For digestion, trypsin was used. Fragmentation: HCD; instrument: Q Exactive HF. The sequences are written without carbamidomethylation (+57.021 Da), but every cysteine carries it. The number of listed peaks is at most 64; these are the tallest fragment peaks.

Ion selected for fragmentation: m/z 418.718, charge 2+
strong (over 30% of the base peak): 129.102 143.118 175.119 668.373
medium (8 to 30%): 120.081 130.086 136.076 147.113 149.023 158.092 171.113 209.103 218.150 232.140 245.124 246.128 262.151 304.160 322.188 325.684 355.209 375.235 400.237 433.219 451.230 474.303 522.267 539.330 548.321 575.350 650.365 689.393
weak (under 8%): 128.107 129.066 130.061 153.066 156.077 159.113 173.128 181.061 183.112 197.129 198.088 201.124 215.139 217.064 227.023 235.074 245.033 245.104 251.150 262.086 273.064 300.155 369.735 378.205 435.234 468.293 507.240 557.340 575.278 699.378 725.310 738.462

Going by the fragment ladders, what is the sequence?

Precursor (2+) at m/z 418.718: neutral mass 835.421 Da.

With water plus a proton (19.018) as the starting point, the y ladder from the C-terminus reads:
y1 175.119: +156.101 = R
y2 262.151: +87.032 = S
y3 375.235: +113.084 = L/I
y4 474.303: +99.068 = V
y5 575.350: +101.047 = T
y6 689.393: +114.043 = N
End of the y ladder to MH+: 147.04 = M(+15.99)

The peptide comes out as M[Oxidation]NTVLSR, calculated mass 835.422 Da. Telling L from I takes more than these masses.

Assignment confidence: 0.99
Fragment ions: 158.09: y1-NH3; 175.12: y1; 198.09: b2-CH4SO; 245.12: y2-NH3; 262.09: b2; 262.15: y2; 375.24: y3; 474.30: y4; 557.34: y5-H2O; 575.35: y5; 689.39: y6